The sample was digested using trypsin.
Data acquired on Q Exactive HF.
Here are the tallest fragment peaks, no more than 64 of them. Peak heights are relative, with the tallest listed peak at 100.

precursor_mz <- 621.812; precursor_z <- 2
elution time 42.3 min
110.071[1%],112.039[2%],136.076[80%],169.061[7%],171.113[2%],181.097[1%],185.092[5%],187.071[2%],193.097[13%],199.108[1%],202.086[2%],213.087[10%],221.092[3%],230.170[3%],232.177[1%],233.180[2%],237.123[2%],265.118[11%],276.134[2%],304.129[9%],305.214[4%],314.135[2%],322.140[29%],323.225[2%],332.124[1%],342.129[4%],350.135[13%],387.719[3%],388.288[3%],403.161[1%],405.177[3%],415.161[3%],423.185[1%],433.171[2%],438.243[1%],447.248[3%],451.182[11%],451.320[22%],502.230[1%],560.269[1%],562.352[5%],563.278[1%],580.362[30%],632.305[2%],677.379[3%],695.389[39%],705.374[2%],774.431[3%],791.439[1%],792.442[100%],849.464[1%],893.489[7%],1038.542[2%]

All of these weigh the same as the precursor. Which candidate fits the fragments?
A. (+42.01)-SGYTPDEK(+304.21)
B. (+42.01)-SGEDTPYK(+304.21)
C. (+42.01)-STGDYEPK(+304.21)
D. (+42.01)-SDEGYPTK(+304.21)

A
b and y ion matches: 9 for A, 2 for B, 1 for C and 1 for D.

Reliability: confident
Fragment assignments:
451.320,y1+
580.362,y2+
695.389,y3+
792.442,y4+
893.489,y5+
447.248,y5++
187.071,b2+
350.135,b3+
451.182,b4+
562.352,y2-H2O+
677.379,y3-H2O+
774.431,y4-H2O+
387.719,y4-H2O++
438.243,y5-H2O++
1038.542,y6-H2O+
169.061,b2-H2O+
332.124,b3-H2O+
433.171,b4-H2O+
322.140,a3+
423.185,a4+
171.113,int TP-CO
181.097,int TP-H2O
185.092,int PD-CO
193.097,int GY-CO
199.108,int TP
213.087,int PD
221.092,int GY
237.123,int YT-CO
265.118,int YT
314.135,int TPD
342.129,int PDE
136.076,imm(Y)
305.214,cleaved tag